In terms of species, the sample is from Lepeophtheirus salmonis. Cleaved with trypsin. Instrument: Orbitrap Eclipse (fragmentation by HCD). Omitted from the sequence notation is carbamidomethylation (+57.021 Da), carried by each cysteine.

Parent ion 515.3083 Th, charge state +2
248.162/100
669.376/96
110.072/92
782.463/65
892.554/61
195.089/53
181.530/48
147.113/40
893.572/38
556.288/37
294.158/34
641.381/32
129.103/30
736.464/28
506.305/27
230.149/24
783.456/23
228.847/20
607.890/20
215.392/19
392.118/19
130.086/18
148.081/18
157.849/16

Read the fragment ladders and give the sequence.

The 2+ precursor ion, m/z 515.3083, has neutral mass 1028.602 Da.

y ions: C-terminus first, starting mass water plus a proton (19.018):
y1 147.113: +128.095 = K
y2 248.162: +101.049 = T
y ion 736.464: +488.302 = residues not identified by this step
y ion 892.554: +156.090 = a gap that could be R, or G + V
From the last y ion to the intact peptide (MH+): 137.06 = H

In the b series, reading runs from the N-terminus and begins at a proton (1.007):
b2 195.089: +194.082 = a gap that could be G + H
b3 294.158: +99.069 = V
b5 556.288: +262.130 = a gap that could be V + Y
b6 669.376: +113.088 = L/I
b7 782.463: +113.087 = L/I
MH+ minus water minus the last b ion: 229.14 = a gap that could be K + T

Given the precursor mass, the b ion at 195.089 and the y ion at 892.554 break bonds that are 57.03 apart: G

Result: HGV(262.130 Da)LLTK, incomplete where a mass is shown. L = Leu or Ile.

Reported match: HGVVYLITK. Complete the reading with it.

Gap 262.130 -> VY (262.132)
Whole peptide: calculated 1028.602 Da, measured 1028.602.

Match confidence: almost certain
Labelled peaks: [(147.113, "y1"), (248.162, "y2"), (736.464, "y6"), (892.554, "y8"), (195.089, "b2"), (294.158, "b3"), (556.288, "b5"), (669.376, "b6"), (782.463, "b7"), (129.103, "y1-H2O"), (130.086, "y1-NH3"), (230.149, "y2-H2O"), (641.381, "a6"), (506.305, "parent-H2O++"), (110.072, "imm(H)")]